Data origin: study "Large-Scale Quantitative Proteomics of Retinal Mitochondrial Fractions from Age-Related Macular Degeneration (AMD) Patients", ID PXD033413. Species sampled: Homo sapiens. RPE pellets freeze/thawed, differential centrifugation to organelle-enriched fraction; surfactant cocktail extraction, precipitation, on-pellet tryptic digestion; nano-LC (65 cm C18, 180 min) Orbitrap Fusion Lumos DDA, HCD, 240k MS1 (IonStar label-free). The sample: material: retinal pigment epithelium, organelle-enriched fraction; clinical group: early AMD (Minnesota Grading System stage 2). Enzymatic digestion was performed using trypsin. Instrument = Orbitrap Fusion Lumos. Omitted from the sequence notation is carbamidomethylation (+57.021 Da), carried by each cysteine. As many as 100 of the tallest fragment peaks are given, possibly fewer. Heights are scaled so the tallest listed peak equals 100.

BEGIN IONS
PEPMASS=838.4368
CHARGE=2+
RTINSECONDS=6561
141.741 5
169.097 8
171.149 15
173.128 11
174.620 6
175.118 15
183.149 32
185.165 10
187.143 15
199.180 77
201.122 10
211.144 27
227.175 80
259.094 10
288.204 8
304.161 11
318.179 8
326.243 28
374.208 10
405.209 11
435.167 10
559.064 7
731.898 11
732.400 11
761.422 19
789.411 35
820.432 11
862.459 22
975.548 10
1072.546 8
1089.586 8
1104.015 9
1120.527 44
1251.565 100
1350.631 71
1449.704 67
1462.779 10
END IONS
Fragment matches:
  175.118 y1 +R
  304.161 y2 +E
  789.411 y7
  1120.527 y10 +D[Dehydrated]AY
  1251.565 y11 +M
  1350.631 y12 +V
  1449.704 y13 +V
  227.175 b2 +II
  326.243 b3 +V
  199.180 a2
Top hit: IIVVMD[Dehydrated]AYGSELVER (0.85) or other (0.15)
Modifications: dehydration on D6
Calculated mass: 1674.8651 Da
Share of listed intensity explained: 62%
Backbone bonds with an ion: 7 of 14
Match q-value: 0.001
Protein match: Long-chain-fatty-acid--CoA ligase 1 (ACSL1, P33121)
Neutral mass: 1674.859 Da